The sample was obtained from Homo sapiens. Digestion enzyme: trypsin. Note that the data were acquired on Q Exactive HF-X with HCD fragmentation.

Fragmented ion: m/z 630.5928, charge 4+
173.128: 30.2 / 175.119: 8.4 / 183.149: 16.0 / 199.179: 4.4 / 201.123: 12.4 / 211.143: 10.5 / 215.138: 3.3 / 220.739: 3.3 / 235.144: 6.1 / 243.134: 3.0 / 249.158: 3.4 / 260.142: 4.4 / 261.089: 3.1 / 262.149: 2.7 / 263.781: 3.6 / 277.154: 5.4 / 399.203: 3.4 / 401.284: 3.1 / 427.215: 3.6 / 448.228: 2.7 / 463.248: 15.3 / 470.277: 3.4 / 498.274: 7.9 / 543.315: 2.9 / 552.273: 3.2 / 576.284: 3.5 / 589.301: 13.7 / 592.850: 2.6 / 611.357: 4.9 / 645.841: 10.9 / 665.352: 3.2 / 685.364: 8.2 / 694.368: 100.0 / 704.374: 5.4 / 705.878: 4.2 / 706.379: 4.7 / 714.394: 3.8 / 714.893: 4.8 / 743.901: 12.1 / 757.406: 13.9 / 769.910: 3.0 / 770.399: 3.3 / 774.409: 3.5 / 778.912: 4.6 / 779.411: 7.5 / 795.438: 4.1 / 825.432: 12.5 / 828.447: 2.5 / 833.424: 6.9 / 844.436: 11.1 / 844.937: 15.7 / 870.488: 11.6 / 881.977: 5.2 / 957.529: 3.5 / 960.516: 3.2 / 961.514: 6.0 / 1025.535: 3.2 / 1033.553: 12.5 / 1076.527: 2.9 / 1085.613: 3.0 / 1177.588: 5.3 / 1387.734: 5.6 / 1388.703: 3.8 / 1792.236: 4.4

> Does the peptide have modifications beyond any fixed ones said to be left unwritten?
None.

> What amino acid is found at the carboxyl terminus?
Arginine, written R.

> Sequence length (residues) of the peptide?
It has 21 residues.

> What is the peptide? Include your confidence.
  MKPLMGVIYVPLTDKEKQWSR 99%

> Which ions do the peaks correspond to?
694.368 [y11++], 183.149 [internal-PL-CO], 463.248 [y11+++], 757.406 [b7], 589.301 [y9++], 825.432 [y13++], 1033.553 [b9], 743.901 [y12++], 870.488 [b8], 645.841 [y10++], 211.143 [internal-PL], 175.119 [y1], 685.364 [y11-H2O++], 498.274 [internal-PLMGV], 833.424 [y6], 961.514 [y7], 1387.734 [y11], 277.154 [internal-IY], 704.374 [y5], 1177.588 [y9], 881.977 [y14++], 611.357 [internal-PLMGVI], 260.142 [b2], 427.215 [internal-PLTD], 576.284 [y4], 399.203 [internal-PLMG], 470.277 [b4], 249.158 [internal-IY-CO], 215.138 [internal-LT], 1025.535 [y17++], 1076.527 [y8], 262.149 [y2], 448.228 [y3]

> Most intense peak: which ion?
m/z 694.368: y11++, the last 11 residues (PLTDKEKQWSR), charge 2+.